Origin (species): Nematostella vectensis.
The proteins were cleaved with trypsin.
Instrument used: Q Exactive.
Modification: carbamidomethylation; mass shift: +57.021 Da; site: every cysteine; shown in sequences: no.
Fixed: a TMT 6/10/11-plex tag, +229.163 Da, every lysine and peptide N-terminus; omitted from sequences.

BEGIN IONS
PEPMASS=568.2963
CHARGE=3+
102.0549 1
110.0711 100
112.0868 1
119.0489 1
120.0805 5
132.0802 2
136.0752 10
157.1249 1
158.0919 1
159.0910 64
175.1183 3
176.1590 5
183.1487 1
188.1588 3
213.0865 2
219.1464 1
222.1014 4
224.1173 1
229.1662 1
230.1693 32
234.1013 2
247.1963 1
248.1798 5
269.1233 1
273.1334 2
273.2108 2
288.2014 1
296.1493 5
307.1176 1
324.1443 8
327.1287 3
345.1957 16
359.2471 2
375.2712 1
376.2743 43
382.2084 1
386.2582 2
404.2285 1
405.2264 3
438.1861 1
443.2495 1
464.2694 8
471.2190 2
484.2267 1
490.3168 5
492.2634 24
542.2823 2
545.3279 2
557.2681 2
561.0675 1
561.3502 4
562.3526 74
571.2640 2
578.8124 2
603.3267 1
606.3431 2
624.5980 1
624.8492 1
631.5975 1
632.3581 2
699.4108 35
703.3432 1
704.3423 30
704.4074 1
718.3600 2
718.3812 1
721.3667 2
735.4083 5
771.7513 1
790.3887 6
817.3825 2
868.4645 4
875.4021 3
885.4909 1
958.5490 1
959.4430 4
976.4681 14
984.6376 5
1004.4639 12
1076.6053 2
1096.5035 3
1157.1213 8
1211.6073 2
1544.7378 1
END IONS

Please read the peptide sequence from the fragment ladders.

For precursor m/z 568.2963 and charge 3+: neutral mass 1701.867 Da.

In the y series, reading runs from the C-terminus and begins at water plus a proton (19.018):
y1 376.2743: +357.2565 = K(+229.16)
y2 562.3526: +186.0783 = W
y3 699.4108: +137.0582 = H
y4 885.4909: +186.0801 = W
y ion 1211.6073: +326.1164 = maybe Y + Y
Last y -> MH+ (whole peptide): 491.27 = maybe D + F, after taking off the terminal +229.16; order not shown

Stepping through the b ions from the N-terminus, beginning from a proton (1.007):
b1 345.1957: +344.1884 = D with the terminal +229.16
b2 492.2634: +147.0677 = F
b4 704.3423: +212.0789 = maybe D + P; order not shown
b6 1004.4639: +300.1216 = maybe H + Y, or N + W; order not shown
The whole peptide (MH+ - H2O) lies 680.40 above the last b ion, matching a stretch that the mass alone does not identify

From b 704.3423, y 885.4909 and the neutral mass: 114.05 = N

From these steps alone: DF(212.0789 Da)NWHWK.

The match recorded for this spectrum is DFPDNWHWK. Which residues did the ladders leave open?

212.0789: PD, 212.080 by calculation
Peptide mass: 1701.867 Da (calculated).

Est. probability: 99%
Interpreted peaks: 110.0711 = H immonium; 120.0805 = F immonium; 159.0910 = W immonium; 213.0865 = int. PD; 230.1693 = cleaved tag; 296.1493 = int. WH-CO; 324.1443 = int. WH; 327.1287 = int. PDN; 345.1957 = b_1; 359.2471 = y_1-NH3; 376.2743 = y_1; 438.1861 = int. NWH; 443.2495 = y_4 2+; 464.2694 = a_2; 492.2634 = b_2; 545.3279 = y_2-NH3; 562.3526 = y_2; 571.2640 = b_7 2+; 699.4108 = y_3; 704.3423 = b_4; 868.4645 = y_4-NH3; 885.4909 = y_4; 976.4681 = a_6; 1004.4639 = b_6; 1211.6073 = y_7